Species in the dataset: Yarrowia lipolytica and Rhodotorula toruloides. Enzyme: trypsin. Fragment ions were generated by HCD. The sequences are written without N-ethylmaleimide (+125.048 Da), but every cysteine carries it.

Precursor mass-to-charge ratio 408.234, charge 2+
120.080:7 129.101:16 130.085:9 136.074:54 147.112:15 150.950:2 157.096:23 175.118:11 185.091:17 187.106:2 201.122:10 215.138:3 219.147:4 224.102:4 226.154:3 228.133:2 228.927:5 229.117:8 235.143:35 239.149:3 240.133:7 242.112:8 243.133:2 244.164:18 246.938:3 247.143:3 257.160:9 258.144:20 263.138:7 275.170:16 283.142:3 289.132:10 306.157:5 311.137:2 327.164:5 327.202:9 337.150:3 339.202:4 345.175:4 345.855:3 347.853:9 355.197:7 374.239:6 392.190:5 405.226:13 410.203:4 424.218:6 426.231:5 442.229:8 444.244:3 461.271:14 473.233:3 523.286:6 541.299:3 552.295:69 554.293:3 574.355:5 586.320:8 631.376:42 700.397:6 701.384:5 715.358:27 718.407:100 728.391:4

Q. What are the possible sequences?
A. PSGLSVQK, 99%

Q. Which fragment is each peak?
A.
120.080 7 ?
129.101 16 y1-H2O
130.085 9 y1-NH3
136.074 54 ?
147.112 15 y1
150.950 2 ?
157.096 23 a2
175.118 11 ?
185.091 17 b2
187.106 2 internal SV
201.122 10 internal LS
215.138 3 ?
219.147 4 ?
224.102 4 b3-H2O
226.154 3 ?
228.133 2 internal VQ
228.927 5 ?
229.117 8 ?
235.143 35 ?
239.149 3 ?
240.133 7 ?
242.112 8 b3
243.133 2 ?
244.164 18 ?
246.938 3 ?
247.143 3 ?
257.160 9 y2-H2O
258.144 20 y2-NH3
263.138 7 ?
275.170 16 y2
283.142 3 ?
289.132 10 ?
306.157 5 ?
311.137 2 ?
327.164 5 ?
327.202 9 a4
337.150 3 ?
339.202 4 ?
345.175 4 internal SGLS
345.855 3 ?
347.853 9 ?
355.197 7 b4
374.239 6 y3
392.190 5 ?
405.226 13 ?
410.203 4 ?
424.218 6 b5-H2O
426.231 5 ?
442.229 8 b5
444.244 3 y4-NH3
461.271 14 y4
473.233 3 ?
523.286 6 b6-H2O
541.299 3 b6
552.295 69 ?
554.293 3 ?
574.355 5 y5
586.320 8 ?
631.376 42 y6
700.397 6 y7-H2O
701.384 5 y7-NH3
715.358 27 ?
718.407 100 y7
728.391 4 ?

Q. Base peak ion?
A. At m/z 718.407: y7, corresponding to the last 7 residues (SGLSVQK), charge 1+.

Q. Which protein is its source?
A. Aminomethyltransferase (RHTO0S_11e03510g, A0A061B720, Rhodotorula toruloides), residues 234 to 241 (shared; other genes: 1).

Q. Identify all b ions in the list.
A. b2, b3, b4, b5 and b6.